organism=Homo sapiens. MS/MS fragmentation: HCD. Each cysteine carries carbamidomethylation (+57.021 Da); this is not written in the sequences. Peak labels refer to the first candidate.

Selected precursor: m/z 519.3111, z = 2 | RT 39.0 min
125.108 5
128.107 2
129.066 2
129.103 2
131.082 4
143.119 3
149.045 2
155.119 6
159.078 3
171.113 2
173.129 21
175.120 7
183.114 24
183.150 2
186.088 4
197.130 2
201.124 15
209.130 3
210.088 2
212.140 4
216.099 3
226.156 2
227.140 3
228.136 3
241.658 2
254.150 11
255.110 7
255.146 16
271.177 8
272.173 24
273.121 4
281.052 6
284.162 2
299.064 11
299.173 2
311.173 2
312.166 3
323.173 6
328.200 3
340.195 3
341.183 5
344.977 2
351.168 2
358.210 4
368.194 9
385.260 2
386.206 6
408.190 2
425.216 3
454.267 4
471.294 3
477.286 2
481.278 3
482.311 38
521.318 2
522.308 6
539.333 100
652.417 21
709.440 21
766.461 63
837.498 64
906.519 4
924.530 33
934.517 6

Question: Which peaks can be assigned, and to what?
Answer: internal AG = 129.07; internal SA-CO = 131.08; internal GL-CO = 143.12; internal SA = 159.08; internal GL = 171.11; a2 = 173.13; y1 = 175.12; b2-H2O = 183.11; internal AGG = 186.09; b2 = 201.12; internal SAG = 216.10; internal GGL = 228.14; b3-H2O = 254.15; y2-NH3 = 255.15; y2 = 272.17; internal SAGG = 273.12; internal AGGL = 299.17; b4-H2O = 311.17; a5 = 358.21; b5-H2O = 368.19; y3 = 385.26; b5 = 386.21; b6-H2O = 481.28; y4 = 482.31; y5-NH3 = 522.31; y5 = 539.33; y6 = 652.42; y7 = 709.44; y9 = 837.50; y10-H2O = 906.52; y10 = 924.53

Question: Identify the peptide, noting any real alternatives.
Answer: LSAGGLGPLPR
Assignment confidence: 0.99

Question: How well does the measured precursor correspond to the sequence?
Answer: Referenced to the computed m/z of 519.3087, the error is +4.5 ppm.

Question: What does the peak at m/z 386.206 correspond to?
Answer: m/z 386.206 corresponds to b5, i.e. the first 5 residues (LSAGG), charge 1+.